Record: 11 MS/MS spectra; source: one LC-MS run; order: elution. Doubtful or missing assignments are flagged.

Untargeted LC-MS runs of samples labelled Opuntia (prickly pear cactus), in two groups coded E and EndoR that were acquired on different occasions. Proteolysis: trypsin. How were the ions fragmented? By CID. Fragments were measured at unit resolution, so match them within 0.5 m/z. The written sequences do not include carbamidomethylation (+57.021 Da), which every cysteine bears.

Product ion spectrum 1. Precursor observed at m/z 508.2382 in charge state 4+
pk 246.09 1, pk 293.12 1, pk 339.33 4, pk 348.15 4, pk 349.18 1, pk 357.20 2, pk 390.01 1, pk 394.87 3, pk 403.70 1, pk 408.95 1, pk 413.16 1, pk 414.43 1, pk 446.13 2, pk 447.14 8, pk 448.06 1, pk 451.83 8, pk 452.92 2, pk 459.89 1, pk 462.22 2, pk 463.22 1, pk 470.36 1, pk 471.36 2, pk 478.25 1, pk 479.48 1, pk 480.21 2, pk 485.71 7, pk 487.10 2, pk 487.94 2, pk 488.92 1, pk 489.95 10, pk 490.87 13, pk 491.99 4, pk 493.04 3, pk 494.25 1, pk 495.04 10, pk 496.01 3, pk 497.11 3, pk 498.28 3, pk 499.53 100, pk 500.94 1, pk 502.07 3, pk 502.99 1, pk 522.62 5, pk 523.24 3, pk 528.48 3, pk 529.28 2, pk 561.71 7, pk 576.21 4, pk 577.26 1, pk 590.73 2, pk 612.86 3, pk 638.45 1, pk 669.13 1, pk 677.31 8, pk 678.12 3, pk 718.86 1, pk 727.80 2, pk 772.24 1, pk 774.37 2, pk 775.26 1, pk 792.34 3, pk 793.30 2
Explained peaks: no ion series assigned
Top hit: unknown

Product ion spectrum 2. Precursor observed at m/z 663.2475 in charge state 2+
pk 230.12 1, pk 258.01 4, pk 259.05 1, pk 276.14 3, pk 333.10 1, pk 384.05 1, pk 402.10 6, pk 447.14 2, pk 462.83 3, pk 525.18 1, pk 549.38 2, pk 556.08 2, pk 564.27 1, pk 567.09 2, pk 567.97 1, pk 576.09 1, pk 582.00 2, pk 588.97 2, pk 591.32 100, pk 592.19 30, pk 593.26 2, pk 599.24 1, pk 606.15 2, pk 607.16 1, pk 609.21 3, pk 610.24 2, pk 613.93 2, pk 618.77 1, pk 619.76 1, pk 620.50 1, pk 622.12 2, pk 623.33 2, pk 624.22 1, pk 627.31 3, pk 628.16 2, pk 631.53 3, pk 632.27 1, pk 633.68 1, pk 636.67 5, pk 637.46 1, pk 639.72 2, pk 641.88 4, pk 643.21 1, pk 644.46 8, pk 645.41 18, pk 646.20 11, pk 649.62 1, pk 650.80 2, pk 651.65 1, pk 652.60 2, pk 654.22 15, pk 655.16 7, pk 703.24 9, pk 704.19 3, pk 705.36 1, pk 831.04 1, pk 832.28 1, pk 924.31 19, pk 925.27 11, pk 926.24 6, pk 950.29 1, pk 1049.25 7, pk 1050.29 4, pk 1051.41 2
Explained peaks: no ion series assigned
Top hit: unknown

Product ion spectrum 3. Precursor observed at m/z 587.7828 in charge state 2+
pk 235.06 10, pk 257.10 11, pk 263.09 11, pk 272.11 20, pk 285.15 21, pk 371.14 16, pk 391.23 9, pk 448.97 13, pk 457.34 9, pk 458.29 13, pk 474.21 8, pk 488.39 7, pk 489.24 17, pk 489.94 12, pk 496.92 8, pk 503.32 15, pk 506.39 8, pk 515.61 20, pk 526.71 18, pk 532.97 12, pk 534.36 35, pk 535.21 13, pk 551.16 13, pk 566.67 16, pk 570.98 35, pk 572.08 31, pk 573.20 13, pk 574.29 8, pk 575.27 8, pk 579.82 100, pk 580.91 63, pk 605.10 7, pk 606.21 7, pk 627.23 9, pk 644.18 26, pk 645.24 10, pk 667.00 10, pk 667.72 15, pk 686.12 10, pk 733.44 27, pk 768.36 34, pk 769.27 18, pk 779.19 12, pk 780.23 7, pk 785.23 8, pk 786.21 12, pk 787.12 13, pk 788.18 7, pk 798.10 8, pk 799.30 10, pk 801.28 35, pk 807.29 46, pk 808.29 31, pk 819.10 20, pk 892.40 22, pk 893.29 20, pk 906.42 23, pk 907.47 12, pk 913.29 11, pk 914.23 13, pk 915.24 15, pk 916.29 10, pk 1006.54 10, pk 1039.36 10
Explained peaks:
mz,ion
489.24,y4
458.29,b5
686.12,b7 +LD
799.30,b8 +L
914.23,b9 +D
Top hit: GDLGDLDLDNK
Estimated confidence: 50%

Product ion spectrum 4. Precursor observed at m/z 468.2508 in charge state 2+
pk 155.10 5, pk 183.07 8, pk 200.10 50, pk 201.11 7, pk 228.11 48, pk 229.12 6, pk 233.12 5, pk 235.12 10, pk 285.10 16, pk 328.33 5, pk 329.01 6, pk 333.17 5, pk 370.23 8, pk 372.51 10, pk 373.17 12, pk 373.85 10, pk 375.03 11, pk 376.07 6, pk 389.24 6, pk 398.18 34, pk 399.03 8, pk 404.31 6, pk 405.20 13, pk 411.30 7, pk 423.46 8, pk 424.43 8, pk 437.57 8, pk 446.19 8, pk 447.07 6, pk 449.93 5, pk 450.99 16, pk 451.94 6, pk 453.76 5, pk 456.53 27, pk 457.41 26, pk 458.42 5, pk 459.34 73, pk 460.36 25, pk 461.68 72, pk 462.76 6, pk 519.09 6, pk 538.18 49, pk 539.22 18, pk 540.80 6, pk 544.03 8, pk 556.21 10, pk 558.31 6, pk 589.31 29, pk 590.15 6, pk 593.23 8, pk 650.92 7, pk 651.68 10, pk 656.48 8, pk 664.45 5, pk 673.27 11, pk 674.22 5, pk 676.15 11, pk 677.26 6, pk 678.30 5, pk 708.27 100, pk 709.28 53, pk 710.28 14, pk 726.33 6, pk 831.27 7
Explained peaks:
mz,ion
375.03,y3 +AER
538.18,y4 +Y
708.27,y6 +GL
411.30,y7++ +L
228.11,b2 +NL
285.10,b3 +G
398.18,b4 +L
200.10,a2
370.23,a4
459.34,prec-H2O++
399.03,b4 13C
539.22,y4 13C
709.28,y6 13C
Top hit: NLGLYAER
Estimated confidence: 70%

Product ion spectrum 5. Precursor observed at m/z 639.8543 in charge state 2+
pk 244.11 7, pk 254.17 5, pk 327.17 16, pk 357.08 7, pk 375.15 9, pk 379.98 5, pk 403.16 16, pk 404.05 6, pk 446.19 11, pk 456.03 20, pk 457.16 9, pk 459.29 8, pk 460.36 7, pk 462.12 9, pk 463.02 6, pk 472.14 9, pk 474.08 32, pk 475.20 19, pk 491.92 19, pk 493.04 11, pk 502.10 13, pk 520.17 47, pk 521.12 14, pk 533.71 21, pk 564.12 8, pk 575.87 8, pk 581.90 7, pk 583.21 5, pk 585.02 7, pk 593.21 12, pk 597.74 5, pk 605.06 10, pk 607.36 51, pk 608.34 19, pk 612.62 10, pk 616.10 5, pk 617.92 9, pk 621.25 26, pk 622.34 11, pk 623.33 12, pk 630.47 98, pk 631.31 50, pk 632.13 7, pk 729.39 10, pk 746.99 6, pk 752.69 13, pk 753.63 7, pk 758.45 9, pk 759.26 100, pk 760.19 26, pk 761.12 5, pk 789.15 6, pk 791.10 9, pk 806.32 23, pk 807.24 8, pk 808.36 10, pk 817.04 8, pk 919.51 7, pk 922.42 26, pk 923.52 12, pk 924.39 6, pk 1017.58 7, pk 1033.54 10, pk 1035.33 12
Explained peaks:
mz,ion
375.15,y3 +SIR
462.12,y4 +S
759.26,y7 +PSI
922.42,y8 +Y
1035.33,y9 +L
244.11,b3 +SGV
520.17,b5 +LY
1017.58,y9-H2O
502.10,b5-H2O
630.47,prec-H2O++
521.12,b5 13C
760.19,y7 13C
923.52,y8 13C
Top hit: SGVLYPSISSIR
Estimated confidence: 30%

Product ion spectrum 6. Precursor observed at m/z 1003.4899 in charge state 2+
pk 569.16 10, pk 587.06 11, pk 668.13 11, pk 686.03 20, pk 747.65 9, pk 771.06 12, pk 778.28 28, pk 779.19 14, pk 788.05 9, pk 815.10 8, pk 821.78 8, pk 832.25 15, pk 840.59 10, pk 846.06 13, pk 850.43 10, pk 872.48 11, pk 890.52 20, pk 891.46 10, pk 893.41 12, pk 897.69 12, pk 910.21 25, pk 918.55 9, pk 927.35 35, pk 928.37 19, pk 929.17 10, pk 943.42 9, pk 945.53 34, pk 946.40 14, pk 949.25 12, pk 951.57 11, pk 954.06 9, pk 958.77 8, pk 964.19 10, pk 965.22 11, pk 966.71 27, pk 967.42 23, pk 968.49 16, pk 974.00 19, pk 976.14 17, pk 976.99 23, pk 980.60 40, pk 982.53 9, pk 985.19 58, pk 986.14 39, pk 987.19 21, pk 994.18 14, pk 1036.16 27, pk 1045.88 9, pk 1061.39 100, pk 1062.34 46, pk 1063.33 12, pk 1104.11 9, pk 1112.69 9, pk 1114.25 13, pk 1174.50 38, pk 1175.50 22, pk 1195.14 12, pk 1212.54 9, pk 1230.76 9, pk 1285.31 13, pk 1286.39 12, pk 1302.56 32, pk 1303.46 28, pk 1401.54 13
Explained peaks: no ion series assigned
Top hit: not identified

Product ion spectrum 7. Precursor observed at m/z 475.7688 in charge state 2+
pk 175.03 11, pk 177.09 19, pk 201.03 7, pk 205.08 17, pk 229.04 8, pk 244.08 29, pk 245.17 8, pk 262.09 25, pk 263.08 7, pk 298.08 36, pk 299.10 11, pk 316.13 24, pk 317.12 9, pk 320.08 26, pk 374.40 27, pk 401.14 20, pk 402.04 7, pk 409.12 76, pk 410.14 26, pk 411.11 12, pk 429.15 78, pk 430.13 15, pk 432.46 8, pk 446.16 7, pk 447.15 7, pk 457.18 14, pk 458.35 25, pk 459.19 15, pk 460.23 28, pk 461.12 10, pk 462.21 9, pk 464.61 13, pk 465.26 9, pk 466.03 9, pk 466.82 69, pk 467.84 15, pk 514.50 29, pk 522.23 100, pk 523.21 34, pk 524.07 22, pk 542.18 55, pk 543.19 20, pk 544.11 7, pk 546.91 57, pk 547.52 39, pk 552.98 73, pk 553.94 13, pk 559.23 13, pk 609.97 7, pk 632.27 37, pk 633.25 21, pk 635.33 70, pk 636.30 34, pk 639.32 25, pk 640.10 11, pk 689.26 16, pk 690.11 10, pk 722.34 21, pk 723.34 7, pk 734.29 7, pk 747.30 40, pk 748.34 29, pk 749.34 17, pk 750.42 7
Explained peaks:
mz,ion
262.09,y2 +SR
409.12,y3 +F
522.23,y4 +L
635.33,y5 +L
316.13,b3 +DSL
429.15,b4 +L
542.18,b5 +L
689.26,b6 +F
244.08,y2-H2O
298.08,b3-H2O
175.03,y1 or a2
466.82,prec-H2O++
410.14,y3 13C
430.13,b4 13C
523.21,y4 13C
543.19,b5 13C
636.30,y5 13C
Top hit: DSLLLFSR
Estimated confidence: 90%

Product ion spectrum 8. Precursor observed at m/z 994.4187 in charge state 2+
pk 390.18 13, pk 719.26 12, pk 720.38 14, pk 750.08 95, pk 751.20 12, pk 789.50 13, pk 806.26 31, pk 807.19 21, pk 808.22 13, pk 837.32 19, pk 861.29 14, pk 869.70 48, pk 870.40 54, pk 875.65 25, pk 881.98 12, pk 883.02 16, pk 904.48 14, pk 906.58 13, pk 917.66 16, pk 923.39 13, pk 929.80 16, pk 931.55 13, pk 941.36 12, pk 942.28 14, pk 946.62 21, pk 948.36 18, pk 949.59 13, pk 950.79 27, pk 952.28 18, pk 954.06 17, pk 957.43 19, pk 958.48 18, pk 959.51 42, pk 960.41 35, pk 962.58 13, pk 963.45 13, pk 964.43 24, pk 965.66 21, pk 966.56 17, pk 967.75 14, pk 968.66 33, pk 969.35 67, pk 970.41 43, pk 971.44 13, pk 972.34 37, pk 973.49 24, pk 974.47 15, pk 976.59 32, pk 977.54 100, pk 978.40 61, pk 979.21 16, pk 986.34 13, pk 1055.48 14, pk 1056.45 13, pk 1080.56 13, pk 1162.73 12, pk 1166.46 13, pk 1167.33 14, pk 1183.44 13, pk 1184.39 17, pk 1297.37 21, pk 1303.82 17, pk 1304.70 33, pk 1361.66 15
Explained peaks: no ion series assigned
Top hit: unassigned

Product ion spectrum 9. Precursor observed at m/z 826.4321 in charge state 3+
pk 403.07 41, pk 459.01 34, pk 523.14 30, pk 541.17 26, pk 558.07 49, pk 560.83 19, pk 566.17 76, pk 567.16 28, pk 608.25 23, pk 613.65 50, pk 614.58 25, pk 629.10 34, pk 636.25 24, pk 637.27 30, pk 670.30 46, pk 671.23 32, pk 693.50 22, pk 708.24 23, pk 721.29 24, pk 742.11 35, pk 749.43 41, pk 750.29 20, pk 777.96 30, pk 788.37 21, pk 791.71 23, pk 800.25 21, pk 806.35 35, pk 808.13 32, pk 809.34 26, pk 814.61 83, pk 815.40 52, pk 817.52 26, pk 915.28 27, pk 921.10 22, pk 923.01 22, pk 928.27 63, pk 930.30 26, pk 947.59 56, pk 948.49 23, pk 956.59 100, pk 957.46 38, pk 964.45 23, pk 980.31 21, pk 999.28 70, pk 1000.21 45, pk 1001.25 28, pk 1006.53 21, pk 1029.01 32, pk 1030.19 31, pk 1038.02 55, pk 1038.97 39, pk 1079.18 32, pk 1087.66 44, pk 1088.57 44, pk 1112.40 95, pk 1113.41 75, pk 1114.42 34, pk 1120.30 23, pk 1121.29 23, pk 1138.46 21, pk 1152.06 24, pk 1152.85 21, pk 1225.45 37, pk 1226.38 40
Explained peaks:
mz,ion
403.07,y3 +VER
566.17,y4 +Y
637.27,y5 +A
708.24,y6 +A
980.31,y9 +GTN
541.17,y10++ +T
1138.46,y11 +G
1226.38,b11
613.65,b11++
670.30,b12++ +L
749.43,b14++ +GT
777.96,b15++ +G
921.10,b18++ +TNA
956.59,b19++ +A
1038.02,b20++ +Y
1087.66,b21++ +V
1152.06,b22++ +E
560.83,y11-H2O++
1006.53,y20-H2O++
567.16,y4 13C
Top hit: FYHPDVIAAVILGTGTNAAYVER
Estimated confidence: 99%
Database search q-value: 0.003

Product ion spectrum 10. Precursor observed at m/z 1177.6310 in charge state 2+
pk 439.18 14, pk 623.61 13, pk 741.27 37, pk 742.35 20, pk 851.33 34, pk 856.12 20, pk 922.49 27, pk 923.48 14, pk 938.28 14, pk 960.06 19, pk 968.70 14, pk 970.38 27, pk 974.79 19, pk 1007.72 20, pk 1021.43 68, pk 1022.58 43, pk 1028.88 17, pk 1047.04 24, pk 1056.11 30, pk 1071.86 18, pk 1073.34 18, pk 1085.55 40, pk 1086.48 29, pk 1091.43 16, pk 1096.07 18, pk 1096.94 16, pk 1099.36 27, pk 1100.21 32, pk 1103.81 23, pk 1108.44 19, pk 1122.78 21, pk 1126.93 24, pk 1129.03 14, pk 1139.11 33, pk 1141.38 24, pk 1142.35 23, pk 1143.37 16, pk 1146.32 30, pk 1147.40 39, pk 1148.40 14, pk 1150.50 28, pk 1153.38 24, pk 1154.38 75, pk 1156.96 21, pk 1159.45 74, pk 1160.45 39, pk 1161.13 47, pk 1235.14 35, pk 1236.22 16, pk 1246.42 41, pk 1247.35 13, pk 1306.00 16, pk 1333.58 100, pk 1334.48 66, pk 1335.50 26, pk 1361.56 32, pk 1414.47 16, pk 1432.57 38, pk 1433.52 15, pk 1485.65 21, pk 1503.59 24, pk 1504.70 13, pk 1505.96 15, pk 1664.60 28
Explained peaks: no ion series assigned
Top hit: unknown

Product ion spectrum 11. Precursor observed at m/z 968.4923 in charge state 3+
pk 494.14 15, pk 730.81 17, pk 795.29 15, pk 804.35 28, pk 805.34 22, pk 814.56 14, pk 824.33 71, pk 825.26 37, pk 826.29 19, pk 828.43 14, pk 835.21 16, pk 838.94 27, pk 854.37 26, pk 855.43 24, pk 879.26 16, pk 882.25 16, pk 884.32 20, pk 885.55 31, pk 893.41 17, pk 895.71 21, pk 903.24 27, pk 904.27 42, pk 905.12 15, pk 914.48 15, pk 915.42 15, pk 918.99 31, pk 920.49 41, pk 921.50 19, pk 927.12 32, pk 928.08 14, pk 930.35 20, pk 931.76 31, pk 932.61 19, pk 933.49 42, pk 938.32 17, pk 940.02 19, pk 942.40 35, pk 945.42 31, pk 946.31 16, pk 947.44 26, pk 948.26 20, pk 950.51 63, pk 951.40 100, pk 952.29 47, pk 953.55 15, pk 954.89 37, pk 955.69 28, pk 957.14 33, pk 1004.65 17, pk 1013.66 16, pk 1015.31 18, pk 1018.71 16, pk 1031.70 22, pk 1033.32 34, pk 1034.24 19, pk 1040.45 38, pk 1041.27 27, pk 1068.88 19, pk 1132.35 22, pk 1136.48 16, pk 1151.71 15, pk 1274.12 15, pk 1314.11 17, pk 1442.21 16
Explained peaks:
mz,ion
824.33,y7
884.32,y16++
1040.45,b18++
1274.12,b22++
1031.70,b18-H2O++
825.26,y7 13C
Top hit: FETLLFQWANSLNQGAQMPLPCPIK
Estimated confidence: 60%